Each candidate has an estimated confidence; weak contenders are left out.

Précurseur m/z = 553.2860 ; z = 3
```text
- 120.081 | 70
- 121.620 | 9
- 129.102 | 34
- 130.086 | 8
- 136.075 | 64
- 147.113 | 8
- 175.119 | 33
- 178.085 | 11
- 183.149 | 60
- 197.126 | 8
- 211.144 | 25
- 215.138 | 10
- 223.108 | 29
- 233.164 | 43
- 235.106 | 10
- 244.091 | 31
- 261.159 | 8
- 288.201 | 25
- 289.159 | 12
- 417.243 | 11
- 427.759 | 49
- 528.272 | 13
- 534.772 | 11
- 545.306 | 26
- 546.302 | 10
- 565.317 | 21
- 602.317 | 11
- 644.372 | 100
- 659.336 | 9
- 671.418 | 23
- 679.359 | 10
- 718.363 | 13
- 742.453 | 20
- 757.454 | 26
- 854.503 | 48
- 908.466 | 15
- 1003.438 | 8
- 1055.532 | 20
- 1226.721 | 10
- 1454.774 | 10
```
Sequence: FIDQVFTQNPHGVR
ID confidence: good, 90%
Mods: none; Formula: C75H112N22O21; Matched intensity: 24%; Cleavages seen: 6 of 13; From protein: Xylulose 5-phosphate/Fructose 6-phosphate phosphoketolase N-terminal domain-containing protein (ASPBRDRAFT_169859, A0A1L9UX12); Measured neutral mass: 1656.836 Da
Identified fragments: 120.081 = Imm-F, 175.119 = y1, 233.164 = a2, 261.159 = b2, 528.272 = y9²⁺, 565.317 = y5, 679.359 = y6, 908.466 = y8, 1055.532 = y9
Looks chimeric with: YSPIVQELR (2+, m/z 552.81): 288.201 = y2, 417.243 = y3, 545.306 = y4, 644.372 = y5, 757.454 = y6, 854.503 = y7

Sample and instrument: Organism(s): Aspergillus brasiliensis CBS 101740. The sample: strain: CBS 101740; material: conidia; treatment: untreated control; dose: 0 J/cm2. Proteins were digested with trypsin. Instrument = Q Exactive HF.